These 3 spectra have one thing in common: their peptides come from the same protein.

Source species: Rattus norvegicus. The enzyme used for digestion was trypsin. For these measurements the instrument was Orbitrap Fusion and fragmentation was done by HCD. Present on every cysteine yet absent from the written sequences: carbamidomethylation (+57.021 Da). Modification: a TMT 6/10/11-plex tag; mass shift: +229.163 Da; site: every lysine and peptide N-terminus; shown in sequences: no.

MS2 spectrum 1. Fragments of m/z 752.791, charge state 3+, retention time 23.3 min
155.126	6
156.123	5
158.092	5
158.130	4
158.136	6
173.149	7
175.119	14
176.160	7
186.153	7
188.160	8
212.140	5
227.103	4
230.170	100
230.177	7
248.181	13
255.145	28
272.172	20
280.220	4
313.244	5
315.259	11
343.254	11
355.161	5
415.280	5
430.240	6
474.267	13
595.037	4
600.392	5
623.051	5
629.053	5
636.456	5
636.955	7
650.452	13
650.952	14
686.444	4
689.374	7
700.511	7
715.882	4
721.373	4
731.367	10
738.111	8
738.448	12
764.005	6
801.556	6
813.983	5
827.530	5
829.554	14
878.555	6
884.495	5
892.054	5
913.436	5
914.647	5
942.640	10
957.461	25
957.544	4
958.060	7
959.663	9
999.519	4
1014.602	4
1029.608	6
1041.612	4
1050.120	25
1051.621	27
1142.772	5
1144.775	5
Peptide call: IKELKPEQETTPR [99%]
Interpreted peaks:
| m/z | ion |
|---|---|
| 175.119 | y(1) |
| 272.172 | y(2) |
| 474.267 | y(4) |
| 731.367 | y(6) |
| 957.461 | y(8) |
| 343.254 | b(1) |
| 700.511 | b(2) |
| 829.554 | b(3) |
| 415.280 | b(3)++ |
| 942.640 | b(4) |
| 650.452 | b(5)++ |
| 827.530 | b(8)++ |
| 892.054 | b(9)++ |
| 158.092 | y(1)-NH3 |
| 255.145 | y(2)-NH3 |
| 315.259 | a(1) |
| 801.556 | a(3) |
| 914.647 | a(4) |
| 355.161 | internal PEQ |
| 600.392 | internal KEL |
| 230.170 | tag ion |
| 650.952 | b(5)++ isotope |

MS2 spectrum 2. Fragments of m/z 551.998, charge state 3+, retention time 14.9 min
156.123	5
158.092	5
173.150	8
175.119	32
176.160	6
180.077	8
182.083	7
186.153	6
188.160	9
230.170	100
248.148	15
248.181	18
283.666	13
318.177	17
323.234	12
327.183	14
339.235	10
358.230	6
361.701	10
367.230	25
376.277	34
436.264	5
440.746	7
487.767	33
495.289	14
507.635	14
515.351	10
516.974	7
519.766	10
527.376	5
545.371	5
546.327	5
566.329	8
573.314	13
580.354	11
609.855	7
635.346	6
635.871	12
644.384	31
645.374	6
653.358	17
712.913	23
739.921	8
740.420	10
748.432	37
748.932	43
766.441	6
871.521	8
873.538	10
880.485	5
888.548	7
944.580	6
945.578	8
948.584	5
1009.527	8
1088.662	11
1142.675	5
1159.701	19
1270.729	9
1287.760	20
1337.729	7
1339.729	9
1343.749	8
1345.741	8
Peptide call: HQASINELKR [99%]
Interpreted peaks:
| m/z | ion |
|---|---|
| 175.119 | y(1) |
| 323.234 | y(3)++ |
| 888.548 | y(5) |
| 1088.662 | y(7) |
| 1159.701 | y(8) |
| 580.354 | y(8)++ |
| 1287.760 | y(9) |
| 644.384 | y(9)++ |
| 367.230 | b(1) |
| 495.289 | b(2) |
| 248.148 | b(2)++ |
| 566.329 | b(3) |
| 283.666 | b(3)++ |
| 653.358 | b(4) |
| 327.183 | b(4)++ |
| 766.441 | b(5) |
| 880.485 | b(6) |
| 440.746 | b(6)++ |
| 1009.527 | b(7) |
| 158.092 | y(1)-NH3 |
| 515.351 | y(2)-NH3 |
| 871.521 | y(5)-NH3 |
| 436.264 | y(5)-NH3++ |
| 1142.675 | y(8)-NH3 |
| 1270.729 | y(9)-NH3 |
| 635.871 | y(9)-NH3++ |
| 635.346 | b(4)-H2O |
| 318.177 | b(4)-H2O++ |
| 748.432 | b(5)-H2O |
| 339.235 | a(1) |
| 546.327 | precursor-NH3+++ |
| 230.170 | tag ion |

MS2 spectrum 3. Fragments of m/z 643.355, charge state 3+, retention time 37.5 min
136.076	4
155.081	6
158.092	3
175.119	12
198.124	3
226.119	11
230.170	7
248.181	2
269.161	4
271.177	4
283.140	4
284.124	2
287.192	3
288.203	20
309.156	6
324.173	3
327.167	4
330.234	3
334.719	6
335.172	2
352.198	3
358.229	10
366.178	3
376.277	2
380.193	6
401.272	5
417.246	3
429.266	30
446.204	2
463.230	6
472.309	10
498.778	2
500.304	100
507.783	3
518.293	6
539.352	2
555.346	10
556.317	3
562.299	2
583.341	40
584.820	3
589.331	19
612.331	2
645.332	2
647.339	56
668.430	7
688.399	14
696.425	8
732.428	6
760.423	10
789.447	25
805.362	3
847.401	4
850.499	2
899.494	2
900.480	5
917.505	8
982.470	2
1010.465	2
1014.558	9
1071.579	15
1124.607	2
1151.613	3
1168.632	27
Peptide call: GAAAM[Oxidation]IPGPQTVATEIR [99%]
Interpreted peaks:
| m/z | ion |
|---|---|
| 175.119 | y(1) |
| 288.203 | y(2) |
| 417.246 | y(3) |
| 518.293 | y(4) |
| 589.331 | y(5) |
| 688.399 | y(6) |
| 789.447 | y(7) |
| 917.505 | y(8) |
| 1014.558 | y(9) |
| 507.783 | y(9)++ |
| 1071.579 | y(10) |
| 1168.632 | y(11) |
| 584.820 | y(11)++ |
| 287.192 | b(1) |
| 358.229 | b(2) |
| 429.266 | b(3) |
| 500.304 | b(4) |
| 647.339 | b(5) |
| 760.423 | b(6) |
| 158.092 | y(1)-NH3 |
| 271.177 | y(2)-NH3 |
| 899.494 | y(8)-H2O |
| 900.480 | y(8)-NH3 |
| 498.778 | y(9)-H2O++ |
| 1151.613 | y(11)-NH3 |
| 583.341 | b(5)-CH4SO |
| 696.425 | b(6)-CH4SO |
| 850.499 | b(8)-CH4SO |
| 330.234 | a(2) |
| 401.272 | a(3) |
| 472.309 | a(4) |
| 732.428 | a(6) |
| 155.081 | internal PG |
| 198.124 | internal PQ-CO |
| 226.119 | internal PQ |
| 283.140 | internal GPQ |
| 309.156 | internal PQT-H2O |
| 327.167 | internal PQT |
| 380.193 | internal PGPQ |
| 230.170 | tag ion |

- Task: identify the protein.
  Band 4.1-like protein 1 (Epb41l1, Q9WTP0).

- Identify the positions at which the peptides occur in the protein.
  IKELKPEQETTPR (479-491), HQASINELKR (507-516), GAAAMIPGPQTVATEIR (763-779).

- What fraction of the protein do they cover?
  Coverage 5% (40/879 residues).